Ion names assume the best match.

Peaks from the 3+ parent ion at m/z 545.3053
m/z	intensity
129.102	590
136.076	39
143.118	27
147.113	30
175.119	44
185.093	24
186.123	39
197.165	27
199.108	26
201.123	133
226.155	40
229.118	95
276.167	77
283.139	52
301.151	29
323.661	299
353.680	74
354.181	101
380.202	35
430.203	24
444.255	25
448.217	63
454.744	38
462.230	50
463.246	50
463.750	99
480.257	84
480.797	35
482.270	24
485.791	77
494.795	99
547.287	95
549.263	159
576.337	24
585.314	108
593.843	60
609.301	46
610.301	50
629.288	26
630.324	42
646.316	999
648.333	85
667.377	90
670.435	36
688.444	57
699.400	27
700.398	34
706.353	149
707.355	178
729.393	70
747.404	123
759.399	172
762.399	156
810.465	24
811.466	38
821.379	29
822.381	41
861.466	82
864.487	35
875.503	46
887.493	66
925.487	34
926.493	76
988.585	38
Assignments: 175.119 y1, 185.093 internal PS, 186.123 internal GK, 201.123 internal VT, 276.167 y2, 283.139 b3-H2O, 301.151 b3, 323.661 y6++, 380.202 y7++, 444.255 y8++, 448.217 b4, 462.230 y4, 485.791 b9-H2O++, 494.795 b9++, 547.287 b5, 549.263 y5, 593.843 y11++, 629.288 y6-NH3, 630.324 b6-H2O, 646.316 y6, 648.333 b6, 667.377 y12++, 729.393 b7-H2O, 747.404 b7, 759.399 y7, 875.503 b8, 887.493 y8, 988.585 b9
Suggested sequence: DGKFVTVKLPSGETR
Match confidence: near certain, 99%
Mods: none; Molecular formula: C72H120N20O23; Theoretical neutral mass: 1632.8835 Da; Share of listed intensity explained: 54%; Bonds covered: 11 of 14; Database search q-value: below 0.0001; Source protein: Large ribosomal subunit protein uL2 (rplB, F0REZ5); Protein positions: 168-182; Neutral mass: 1632.894 Da
Probably co-isolated: WRLEPKDPEAYAR, charge 3, m/z 544.28; its peaks: 480.257 y4, 585.314 b4, 609.301 y5, 706.353 y6, 810.465 b6, 821.379 y7, 925.487 b7

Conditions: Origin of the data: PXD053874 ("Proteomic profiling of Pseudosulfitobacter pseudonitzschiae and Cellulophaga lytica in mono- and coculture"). The study covers Cellulophaga lytica and Pseudosulfitobacter pseudonitzschiae. The study examines how coculture on agar affects the proteomes of the marine bacteria Pseudosulfitobacter pseudonitzschiae SW and Cellulophaga lytica PlyA2, which interact through microbial hitchhiking. Monocultures of each strain and cocultures were grown on rich marine agar, with four biological replicate plates per condition, and analysed by label-free shotgun proteomics. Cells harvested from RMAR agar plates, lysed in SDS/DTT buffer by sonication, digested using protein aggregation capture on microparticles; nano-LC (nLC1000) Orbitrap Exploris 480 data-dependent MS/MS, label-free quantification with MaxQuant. Sample details: material: cells from agar colonies; medium: RMAR agar (1.2% agar). Proteins were subjected to digestion with trypsin. How were the spectra acquired? On Orbitrap Exploris 480, using HCD.